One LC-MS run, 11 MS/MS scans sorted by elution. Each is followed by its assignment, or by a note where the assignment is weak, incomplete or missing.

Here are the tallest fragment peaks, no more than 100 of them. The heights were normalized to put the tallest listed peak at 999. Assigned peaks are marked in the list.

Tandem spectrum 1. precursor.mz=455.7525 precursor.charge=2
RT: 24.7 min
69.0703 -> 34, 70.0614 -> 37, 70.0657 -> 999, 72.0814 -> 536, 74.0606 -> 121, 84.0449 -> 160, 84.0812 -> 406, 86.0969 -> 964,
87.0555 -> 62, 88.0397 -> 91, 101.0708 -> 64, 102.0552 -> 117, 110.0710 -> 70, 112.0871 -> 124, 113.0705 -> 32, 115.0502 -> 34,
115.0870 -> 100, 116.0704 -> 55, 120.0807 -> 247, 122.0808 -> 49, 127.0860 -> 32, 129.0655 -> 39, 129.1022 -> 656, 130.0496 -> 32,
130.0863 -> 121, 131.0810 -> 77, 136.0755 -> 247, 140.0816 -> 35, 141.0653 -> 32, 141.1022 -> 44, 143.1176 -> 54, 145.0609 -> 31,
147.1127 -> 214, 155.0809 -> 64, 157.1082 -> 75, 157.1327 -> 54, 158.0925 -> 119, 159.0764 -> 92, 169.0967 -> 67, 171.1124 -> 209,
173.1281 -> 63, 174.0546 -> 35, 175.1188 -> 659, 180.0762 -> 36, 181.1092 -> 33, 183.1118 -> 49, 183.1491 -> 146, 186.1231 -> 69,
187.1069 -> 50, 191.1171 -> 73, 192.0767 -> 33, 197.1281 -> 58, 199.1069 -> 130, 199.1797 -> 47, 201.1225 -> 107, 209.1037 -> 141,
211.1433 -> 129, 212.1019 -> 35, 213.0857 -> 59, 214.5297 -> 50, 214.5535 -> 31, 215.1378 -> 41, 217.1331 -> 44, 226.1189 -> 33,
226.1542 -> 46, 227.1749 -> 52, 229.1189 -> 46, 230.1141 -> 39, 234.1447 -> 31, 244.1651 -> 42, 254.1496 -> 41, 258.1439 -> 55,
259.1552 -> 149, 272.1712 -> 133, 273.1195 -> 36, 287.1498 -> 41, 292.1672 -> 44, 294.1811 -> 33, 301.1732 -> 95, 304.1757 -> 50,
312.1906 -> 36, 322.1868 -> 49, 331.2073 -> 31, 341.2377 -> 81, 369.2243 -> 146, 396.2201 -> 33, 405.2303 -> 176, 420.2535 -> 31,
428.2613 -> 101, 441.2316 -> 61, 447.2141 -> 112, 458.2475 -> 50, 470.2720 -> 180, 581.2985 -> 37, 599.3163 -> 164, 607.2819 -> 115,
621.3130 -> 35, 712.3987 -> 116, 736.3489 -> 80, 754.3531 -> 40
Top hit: unassigned

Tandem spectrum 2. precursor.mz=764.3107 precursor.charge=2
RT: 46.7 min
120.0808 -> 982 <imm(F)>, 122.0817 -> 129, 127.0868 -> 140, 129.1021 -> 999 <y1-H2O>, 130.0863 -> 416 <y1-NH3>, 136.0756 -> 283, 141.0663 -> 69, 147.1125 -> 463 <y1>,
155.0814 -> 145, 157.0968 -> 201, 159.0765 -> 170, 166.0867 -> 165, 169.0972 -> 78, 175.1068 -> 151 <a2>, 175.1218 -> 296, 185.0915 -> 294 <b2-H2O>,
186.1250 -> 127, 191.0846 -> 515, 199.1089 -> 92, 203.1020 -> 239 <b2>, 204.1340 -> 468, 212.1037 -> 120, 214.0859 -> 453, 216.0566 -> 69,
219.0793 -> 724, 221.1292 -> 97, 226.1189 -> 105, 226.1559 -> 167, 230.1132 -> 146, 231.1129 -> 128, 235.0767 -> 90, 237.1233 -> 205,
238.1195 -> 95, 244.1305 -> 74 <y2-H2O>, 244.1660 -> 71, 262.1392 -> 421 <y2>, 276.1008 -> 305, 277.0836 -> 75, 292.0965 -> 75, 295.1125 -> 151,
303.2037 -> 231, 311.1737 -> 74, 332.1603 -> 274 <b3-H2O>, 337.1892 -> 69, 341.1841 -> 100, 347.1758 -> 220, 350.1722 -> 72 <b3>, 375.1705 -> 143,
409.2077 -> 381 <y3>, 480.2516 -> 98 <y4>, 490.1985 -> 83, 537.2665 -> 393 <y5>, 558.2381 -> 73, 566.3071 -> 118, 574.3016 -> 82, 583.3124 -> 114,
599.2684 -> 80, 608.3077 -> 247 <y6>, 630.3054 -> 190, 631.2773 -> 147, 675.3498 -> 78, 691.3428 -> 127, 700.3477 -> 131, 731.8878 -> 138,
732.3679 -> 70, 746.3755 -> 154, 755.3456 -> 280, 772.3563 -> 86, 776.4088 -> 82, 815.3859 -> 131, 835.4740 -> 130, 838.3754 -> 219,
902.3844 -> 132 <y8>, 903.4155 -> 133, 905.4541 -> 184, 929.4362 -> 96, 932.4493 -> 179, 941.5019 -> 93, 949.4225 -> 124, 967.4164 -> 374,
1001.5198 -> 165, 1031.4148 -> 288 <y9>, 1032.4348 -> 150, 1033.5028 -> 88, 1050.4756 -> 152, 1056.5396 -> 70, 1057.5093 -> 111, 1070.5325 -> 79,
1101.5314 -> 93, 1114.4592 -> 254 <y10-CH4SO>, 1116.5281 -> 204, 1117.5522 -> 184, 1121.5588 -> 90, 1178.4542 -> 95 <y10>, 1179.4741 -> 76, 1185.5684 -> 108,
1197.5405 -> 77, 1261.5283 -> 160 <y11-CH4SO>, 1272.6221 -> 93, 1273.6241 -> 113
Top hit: TTFM[+15.9949]EM[+31.9898]MAGAFDK
Confidence: 55%
Alternative assignments: TTFM[+15.9949]EMM[+31.9898]AGAFDK (35%)
Positional isomers that this scan does not fully resolve.

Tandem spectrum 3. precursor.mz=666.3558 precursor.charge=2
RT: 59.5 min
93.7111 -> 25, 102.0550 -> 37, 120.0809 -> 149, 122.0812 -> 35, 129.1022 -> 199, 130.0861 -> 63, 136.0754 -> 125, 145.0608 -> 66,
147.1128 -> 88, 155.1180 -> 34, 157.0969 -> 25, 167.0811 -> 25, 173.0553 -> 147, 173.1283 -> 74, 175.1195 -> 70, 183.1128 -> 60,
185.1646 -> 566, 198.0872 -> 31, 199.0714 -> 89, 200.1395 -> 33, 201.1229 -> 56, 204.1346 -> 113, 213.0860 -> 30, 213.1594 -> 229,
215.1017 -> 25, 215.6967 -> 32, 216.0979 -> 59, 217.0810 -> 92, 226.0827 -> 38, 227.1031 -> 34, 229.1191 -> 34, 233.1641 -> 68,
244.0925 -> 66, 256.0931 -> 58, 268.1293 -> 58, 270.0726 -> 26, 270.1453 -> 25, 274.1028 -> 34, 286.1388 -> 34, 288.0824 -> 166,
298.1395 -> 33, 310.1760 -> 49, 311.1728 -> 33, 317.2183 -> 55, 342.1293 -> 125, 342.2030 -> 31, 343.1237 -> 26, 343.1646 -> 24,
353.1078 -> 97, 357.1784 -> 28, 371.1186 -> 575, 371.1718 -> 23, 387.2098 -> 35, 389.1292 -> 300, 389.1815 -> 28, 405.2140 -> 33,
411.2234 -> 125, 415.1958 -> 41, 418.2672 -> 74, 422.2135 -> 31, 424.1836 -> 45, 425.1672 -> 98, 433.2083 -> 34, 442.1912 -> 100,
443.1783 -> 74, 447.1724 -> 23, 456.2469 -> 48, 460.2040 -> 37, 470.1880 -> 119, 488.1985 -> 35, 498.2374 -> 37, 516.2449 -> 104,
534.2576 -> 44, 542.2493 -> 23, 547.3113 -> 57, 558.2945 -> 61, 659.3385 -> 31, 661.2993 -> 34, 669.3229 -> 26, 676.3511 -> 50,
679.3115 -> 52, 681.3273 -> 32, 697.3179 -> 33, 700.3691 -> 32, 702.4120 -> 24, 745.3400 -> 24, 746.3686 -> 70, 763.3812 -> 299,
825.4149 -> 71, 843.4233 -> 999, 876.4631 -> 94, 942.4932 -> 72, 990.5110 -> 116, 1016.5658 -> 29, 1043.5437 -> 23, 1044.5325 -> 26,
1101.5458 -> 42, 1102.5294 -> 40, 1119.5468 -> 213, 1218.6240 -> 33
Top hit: unassigned

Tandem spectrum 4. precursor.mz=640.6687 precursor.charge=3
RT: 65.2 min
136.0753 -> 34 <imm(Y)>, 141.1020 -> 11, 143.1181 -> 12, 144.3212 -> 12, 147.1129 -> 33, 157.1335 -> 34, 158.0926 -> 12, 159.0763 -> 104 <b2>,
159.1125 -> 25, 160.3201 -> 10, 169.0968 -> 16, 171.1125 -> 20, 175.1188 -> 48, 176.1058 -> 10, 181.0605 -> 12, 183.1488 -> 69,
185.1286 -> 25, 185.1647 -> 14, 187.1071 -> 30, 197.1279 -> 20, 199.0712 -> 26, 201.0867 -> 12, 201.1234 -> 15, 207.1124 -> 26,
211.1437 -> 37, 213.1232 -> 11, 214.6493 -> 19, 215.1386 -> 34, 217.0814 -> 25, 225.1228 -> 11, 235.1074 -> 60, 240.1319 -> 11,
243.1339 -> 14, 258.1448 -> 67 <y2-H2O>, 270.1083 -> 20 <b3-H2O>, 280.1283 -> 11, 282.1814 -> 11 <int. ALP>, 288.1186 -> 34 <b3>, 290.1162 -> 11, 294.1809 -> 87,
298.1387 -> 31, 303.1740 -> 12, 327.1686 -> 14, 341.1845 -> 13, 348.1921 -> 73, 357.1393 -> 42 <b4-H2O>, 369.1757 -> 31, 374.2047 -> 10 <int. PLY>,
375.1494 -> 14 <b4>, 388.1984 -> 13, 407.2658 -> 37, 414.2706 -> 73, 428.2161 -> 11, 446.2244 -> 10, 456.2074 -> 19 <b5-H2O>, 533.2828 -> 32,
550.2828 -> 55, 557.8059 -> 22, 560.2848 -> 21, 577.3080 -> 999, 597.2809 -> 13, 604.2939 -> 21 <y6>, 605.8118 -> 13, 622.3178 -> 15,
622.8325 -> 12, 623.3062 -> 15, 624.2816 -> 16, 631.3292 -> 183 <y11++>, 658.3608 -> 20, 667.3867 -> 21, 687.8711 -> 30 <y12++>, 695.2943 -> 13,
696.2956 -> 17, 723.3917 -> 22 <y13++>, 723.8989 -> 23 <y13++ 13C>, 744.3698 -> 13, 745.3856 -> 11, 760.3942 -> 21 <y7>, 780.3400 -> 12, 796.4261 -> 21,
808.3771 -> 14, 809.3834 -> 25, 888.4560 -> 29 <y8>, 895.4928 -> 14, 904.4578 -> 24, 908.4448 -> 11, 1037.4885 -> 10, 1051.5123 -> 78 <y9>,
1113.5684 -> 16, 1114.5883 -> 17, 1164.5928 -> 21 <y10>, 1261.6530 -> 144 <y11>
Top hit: SAESVALPLYQRPSGSKE at M+1
Confidence: 99%

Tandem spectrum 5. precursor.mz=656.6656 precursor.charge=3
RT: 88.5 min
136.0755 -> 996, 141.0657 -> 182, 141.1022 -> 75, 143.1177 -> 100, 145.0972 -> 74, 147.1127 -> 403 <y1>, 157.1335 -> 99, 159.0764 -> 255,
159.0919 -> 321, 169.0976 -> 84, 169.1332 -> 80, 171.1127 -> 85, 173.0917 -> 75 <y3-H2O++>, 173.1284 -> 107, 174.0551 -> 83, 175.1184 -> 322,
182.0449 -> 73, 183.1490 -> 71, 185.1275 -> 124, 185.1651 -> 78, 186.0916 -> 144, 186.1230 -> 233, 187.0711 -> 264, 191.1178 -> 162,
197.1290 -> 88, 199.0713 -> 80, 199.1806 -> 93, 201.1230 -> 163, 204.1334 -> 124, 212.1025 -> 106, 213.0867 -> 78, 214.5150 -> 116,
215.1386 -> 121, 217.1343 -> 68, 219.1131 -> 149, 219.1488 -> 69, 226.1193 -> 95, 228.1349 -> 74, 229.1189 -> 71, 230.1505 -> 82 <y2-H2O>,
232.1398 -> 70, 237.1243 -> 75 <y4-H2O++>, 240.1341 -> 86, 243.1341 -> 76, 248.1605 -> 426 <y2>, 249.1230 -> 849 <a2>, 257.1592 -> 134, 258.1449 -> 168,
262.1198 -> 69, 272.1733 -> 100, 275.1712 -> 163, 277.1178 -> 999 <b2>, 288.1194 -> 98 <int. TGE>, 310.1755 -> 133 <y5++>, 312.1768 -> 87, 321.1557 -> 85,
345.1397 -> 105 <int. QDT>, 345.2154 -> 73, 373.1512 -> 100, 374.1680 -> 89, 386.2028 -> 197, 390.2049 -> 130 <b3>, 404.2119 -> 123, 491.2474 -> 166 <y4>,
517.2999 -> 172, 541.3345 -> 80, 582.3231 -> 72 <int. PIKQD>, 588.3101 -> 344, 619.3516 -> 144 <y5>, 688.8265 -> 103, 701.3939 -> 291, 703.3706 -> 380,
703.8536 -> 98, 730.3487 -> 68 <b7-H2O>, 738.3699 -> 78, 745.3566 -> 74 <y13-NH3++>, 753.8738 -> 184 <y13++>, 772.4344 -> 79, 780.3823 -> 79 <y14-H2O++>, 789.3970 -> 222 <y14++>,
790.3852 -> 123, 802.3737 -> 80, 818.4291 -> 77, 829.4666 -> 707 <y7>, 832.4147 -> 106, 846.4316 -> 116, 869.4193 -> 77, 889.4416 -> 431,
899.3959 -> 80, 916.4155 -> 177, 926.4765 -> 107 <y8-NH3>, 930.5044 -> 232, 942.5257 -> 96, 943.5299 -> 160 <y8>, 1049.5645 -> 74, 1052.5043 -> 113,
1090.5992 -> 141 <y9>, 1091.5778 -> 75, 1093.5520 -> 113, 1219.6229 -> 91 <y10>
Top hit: FEIATGEEFNPIKQDTK at M+1
Confidence: 99%

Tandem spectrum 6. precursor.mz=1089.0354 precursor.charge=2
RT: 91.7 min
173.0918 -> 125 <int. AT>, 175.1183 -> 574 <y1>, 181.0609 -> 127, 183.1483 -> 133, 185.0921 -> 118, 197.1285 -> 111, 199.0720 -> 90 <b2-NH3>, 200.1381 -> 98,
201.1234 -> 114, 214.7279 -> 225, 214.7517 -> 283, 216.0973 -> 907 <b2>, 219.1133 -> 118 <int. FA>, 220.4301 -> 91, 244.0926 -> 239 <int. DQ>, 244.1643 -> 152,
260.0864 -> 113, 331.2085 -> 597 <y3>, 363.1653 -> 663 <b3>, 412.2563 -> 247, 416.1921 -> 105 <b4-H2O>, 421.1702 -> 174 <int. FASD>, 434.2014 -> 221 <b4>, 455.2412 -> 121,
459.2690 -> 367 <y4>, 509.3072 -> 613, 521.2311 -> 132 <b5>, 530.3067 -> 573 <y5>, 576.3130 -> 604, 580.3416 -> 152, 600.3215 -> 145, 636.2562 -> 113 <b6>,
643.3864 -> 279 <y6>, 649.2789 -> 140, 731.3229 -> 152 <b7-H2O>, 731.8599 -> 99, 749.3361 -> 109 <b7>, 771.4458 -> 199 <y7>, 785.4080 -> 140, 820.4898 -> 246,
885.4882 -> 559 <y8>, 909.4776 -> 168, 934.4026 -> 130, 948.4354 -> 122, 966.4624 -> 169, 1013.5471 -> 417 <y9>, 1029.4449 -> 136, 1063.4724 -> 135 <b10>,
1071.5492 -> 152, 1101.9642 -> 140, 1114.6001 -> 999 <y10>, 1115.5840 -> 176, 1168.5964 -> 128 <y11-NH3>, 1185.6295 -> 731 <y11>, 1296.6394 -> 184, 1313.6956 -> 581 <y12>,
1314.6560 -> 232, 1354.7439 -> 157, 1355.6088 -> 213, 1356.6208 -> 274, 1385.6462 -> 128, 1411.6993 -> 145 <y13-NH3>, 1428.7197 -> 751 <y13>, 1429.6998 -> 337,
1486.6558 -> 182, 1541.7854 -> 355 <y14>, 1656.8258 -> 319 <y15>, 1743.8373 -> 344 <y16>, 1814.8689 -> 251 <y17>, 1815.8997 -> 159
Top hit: SQFASDLDQATQNQLAQGVR
Confidence: 99%

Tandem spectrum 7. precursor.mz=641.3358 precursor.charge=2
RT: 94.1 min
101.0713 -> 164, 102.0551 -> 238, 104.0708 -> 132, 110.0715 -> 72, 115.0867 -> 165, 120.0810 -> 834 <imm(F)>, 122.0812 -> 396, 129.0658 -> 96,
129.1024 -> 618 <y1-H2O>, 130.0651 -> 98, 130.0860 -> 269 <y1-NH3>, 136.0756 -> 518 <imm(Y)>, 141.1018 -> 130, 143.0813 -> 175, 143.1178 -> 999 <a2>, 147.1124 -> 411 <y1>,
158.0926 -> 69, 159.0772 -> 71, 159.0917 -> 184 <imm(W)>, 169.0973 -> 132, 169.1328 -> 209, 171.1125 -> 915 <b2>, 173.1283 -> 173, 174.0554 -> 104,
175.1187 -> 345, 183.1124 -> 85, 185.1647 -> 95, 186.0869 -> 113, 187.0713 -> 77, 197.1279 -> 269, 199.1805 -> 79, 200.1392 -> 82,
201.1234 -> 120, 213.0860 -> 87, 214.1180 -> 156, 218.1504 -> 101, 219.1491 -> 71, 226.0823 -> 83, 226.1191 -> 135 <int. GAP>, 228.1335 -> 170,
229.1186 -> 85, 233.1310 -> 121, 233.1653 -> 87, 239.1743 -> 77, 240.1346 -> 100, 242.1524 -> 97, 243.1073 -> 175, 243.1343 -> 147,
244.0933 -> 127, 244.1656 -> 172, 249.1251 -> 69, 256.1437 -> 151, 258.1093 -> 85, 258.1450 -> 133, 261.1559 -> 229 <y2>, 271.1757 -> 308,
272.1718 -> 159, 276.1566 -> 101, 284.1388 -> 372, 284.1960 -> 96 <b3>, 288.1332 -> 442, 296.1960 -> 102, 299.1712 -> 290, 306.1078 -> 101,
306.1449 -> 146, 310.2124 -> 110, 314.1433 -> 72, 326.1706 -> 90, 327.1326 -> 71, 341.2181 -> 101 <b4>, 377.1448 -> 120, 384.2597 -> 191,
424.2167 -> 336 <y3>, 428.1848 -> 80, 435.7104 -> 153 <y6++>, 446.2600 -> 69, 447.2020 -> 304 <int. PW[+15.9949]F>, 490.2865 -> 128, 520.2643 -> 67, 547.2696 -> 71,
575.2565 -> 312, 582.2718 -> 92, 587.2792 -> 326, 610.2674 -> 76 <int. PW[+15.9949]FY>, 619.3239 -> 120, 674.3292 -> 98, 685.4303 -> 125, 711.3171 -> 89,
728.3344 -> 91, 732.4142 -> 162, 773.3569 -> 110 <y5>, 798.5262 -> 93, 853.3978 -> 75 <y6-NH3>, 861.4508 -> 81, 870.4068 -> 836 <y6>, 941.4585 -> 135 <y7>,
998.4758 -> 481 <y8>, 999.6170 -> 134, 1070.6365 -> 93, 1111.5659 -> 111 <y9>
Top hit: GIIGAPW[+15.9949]FYNK
Confidence: 45%

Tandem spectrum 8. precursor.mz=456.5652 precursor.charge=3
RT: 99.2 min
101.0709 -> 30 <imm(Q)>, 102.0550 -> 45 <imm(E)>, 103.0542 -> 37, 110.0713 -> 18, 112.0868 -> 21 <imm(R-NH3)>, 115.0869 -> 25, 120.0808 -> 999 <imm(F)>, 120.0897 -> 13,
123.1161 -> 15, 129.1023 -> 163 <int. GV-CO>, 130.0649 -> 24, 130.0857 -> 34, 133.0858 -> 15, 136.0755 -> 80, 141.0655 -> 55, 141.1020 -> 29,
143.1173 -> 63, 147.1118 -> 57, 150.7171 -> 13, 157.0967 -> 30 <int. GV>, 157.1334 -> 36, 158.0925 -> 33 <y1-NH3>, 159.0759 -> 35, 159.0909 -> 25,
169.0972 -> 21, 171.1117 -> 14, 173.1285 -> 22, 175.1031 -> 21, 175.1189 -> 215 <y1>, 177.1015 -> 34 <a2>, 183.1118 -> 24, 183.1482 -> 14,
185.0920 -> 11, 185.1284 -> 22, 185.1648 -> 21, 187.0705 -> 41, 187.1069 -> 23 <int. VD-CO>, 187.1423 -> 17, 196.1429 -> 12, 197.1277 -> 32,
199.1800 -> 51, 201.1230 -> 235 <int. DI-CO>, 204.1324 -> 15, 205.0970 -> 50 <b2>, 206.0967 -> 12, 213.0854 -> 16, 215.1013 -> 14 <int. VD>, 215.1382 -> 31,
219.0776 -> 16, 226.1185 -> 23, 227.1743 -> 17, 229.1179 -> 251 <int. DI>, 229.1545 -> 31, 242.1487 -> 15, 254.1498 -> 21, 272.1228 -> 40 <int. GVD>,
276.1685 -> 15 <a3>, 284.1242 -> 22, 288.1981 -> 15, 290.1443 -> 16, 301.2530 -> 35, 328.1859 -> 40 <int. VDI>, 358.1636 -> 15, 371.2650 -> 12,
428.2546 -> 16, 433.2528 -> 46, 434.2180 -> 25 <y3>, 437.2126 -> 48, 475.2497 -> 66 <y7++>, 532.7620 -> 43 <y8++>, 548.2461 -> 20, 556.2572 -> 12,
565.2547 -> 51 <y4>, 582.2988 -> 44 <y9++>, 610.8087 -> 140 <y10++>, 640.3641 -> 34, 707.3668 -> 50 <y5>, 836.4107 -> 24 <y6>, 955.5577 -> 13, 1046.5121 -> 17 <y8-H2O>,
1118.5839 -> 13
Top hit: FGVDIEK[+14.0157]MMQR
Confidence: 90%

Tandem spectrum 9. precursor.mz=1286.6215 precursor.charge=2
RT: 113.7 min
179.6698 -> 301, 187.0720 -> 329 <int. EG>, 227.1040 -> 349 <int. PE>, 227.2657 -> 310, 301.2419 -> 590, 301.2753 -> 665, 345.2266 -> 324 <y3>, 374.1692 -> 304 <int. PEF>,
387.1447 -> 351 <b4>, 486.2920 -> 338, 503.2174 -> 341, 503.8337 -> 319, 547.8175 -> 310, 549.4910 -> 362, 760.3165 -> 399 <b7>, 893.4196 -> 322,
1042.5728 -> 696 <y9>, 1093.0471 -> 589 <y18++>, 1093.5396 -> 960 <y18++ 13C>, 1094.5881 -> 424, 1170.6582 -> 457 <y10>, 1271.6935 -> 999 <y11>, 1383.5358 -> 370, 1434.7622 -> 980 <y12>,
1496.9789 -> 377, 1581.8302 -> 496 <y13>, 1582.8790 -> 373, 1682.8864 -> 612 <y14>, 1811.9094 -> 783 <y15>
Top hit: AAEDPEFETFYTKNNLLNEGIR at M+1
Confidence: 90%

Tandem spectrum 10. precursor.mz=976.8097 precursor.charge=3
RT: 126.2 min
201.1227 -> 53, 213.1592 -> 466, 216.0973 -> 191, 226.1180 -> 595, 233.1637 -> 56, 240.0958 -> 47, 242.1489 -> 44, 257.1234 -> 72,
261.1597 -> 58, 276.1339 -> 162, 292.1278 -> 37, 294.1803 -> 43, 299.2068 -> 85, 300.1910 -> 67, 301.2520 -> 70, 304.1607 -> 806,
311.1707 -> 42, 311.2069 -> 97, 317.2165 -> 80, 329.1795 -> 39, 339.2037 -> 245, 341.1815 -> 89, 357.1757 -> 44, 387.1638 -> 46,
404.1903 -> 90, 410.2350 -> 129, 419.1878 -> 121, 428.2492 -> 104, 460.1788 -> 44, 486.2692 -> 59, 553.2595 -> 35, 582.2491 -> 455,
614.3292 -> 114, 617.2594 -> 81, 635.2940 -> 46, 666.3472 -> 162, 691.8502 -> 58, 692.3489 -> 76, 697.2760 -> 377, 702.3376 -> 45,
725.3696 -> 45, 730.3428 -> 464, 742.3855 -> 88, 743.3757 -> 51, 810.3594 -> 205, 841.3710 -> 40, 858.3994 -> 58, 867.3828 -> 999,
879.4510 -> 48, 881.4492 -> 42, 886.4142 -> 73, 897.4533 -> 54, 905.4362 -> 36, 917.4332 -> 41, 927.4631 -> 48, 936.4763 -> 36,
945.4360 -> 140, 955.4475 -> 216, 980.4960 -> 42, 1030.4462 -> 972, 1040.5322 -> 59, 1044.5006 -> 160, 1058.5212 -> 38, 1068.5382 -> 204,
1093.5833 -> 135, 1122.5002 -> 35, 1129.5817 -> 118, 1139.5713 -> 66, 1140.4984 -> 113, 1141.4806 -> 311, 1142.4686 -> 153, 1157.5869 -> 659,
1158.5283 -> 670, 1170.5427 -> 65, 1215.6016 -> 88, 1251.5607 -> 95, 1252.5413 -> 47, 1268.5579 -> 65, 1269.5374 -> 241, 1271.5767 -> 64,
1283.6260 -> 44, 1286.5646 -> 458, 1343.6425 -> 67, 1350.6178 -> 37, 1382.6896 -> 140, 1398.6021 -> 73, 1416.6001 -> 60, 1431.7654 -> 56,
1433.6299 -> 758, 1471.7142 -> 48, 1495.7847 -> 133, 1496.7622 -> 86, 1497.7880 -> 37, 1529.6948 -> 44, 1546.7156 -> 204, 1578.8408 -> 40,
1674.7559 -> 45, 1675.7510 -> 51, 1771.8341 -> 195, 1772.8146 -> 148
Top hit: unassigned

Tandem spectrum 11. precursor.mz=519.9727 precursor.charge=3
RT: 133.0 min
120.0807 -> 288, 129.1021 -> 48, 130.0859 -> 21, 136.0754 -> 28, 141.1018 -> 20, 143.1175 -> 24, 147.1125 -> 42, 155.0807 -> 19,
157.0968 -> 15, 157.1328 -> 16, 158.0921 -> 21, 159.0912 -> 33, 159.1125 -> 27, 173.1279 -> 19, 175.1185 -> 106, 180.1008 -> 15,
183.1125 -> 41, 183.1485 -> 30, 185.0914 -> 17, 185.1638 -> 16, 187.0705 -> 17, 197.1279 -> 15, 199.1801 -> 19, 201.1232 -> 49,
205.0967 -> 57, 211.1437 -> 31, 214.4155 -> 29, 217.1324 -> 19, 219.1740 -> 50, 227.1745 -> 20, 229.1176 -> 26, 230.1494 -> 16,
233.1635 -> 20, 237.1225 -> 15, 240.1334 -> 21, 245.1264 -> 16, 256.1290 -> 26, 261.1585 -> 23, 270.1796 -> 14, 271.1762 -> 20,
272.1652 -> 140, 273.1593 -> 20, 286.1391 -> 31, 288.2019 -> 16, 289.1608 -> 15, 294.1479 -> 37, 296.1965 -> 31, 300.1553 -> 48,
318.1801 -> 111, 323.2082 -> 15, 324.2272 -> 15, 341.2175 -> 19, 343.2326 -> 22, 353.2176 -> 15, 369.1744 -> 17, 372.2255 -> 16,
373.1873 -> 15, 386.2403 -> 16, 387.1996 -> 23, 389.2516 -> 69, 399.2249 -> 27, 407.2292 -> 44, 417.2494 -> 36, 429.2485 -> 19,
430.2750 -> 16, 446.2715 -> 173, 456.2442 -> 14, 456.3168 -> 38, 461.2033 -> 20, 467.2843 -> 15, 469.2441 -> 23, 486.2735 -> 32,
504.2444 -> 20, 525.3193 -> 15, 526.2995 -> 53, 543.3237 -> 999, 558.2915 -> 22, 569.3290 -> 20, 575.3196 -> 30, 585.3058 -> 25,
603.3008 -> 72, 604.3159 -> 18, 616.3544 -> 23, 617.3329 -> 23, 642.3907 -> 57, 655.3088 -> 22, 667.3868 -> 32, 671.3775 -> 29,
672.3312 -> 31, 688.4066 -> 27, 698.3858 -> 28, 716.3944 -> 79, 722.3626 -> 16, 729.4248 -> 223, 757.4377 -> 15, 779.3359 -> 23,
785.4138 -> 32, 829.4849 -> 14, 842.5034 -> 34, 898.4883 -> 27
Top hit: none found

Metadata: The study isolates and characterises a virophage (PgVV-14T) that co-infects the alga Phaeocystis globosa together with the giant virus PgV-14T. Proteomics was done on purified viral particles, a virophage-only lysate, and infected versus control cells at early, middle and late infection (4, 6 and 8 h). The sample: method: Q Exactive HF. Proteins were digested with trypsin. The data were collected using HCD fragmentation.